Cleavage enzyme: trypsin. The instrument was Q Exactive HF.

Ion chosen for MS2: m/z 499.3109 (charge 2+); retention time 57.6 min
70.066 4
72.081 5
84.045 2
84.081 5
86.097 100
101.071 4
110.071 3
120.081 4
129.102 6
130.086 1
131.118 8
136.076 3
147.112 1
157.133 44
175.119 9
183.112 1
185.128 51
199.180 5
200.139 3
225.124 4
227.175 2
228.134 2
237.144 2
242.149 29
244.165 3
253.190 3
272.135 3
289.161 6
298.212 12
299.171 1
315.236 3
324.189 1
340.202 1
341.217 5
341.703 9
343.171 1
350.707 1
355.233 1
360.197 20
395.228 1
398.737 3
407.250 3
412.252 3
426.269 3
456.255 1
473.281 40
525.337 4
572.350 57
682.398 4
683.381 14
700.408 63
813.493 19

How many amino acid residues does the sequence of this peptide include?
It contains 9 residues.

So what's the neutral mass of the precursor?
Applying (m/z − 1.00728) × 2 yields 996.607 Da.

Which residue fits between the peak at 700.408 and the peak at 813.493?
It works out to 113.085, which fits leucine or isoleucine (L/I) (residue mass 113.084).

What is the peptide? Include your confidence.
ALIQVLANR
Conf.: secure, 99%
Alternatives: none

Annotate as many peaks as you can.
72.081 is immonium V | 84.045 is immonium Q-NH3 | 86.097 is immonium L/I | 101.071 is immonium Q | 157.133 is a2 | 175.119 is y1 | 185.128 is b2 | 199.180 is internal LI-CO | 200.139 is internal QV-CO | 227.175 is internal LI | 228.134 is internal QV | 237.144 is y4^2 | 242.149 is internal IQ | 272.135 is y2-NH3 | 289.161 is y2 | 298.212 is b3 | 299.171 is internal LAN | 341.217 is internal IQV | 343.171 is y3-NH3 | 350.707 is y6^2 | 355.233 is internal LIQ | 360.197 is y3 | 398.737 is y7-NH3^2 | 407.250 is y7^2 | 412.252 is internal QVLA | 426.269 is b4 | 456.255 is y4-NH3 | 473.281 is y4 | 525.337 is b5 | 572.350 is y5 | 683.381 is y6-NH3 | 700.408 is y6 | 813.493 is y7

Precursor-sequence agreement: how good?
The calculated value is m/z 499.3113, and the resulting error is -0.8 ppm.

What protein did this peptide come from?
Annexin (A0A7M7QZF3), residues 282 to 290; the same sequence is also encoded elsewhere (other genes: 1).